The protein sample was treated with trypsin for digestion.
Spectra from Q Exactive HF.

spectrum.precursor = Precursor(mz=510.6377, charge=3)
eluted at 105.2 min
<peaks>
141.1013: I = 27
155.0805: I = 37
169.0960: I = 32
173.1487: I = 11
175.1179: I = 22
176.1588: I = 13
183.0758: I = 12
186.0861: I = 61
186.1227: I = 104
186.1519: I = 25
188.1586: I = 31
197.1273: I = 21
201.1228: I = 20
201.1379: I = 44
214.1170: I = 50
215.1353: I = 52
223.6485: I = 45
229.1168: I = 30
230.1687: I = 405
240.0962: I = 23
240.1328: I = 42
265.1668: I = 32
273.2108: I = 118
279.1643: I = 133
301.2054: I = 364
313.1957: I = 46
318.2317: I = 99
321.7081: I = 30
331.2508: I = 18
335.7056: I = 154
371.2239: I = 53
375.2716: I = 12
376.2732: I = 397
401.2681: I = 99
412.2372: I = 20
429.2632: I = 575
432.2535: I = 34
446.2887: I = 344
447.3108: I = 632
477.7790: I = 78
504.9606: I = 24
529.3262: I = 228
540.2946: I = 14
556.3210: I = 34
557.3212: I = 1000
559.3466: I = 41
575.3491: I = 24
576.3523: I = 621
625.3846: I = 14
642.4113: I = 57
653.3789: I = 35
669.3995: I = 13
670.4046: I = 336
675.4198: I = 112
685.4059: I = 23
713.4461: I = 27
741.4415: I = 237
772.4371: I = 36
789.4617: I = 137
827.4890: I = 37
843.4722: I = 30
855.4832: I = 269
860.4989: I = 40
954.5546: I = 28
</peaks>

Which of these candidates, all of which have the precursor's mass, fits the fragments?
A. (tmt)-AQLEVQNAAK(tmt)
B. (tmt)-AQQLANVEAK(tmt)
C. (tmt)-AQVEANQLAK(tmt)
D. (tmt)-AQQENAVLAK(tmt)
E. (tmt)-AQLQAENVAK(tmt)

Choice B, (tmt)-AQQLANVEAK(tmt).

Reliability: high
Peak identities: 186.0861: internal AN | 186.1227: internal NV-CO | 201.1228: internal VE-CO | 214.1170: internal NV | 229.1168: internal VE | 230.1687: whole tag | 273.2108: a1 | 301.2054: b1 | 376.2732: y1 | 401.2681: a2 | 412.2372: b2-NH3 | 429.2632: b2 | 447.3108: y2 | 504.9606: prec-NH3 3+ | 529.3262: a3 | 540.2946: b3-NH3 | 557.3212: b3 | 576.3523: y3 | 642.4113: a4 | 653.3789: b4-NH3 | 670.4046: b4 | 675.4198: y4 | 713.4461: a5 | 741.4415: b5 | 772.4371: y5-NH3 | 789.4617: y5 | 827.4890: a6 | 843.4722: y6-NH3 | 855.4832: b6 | 860.4989: y6 | 954.5546: b7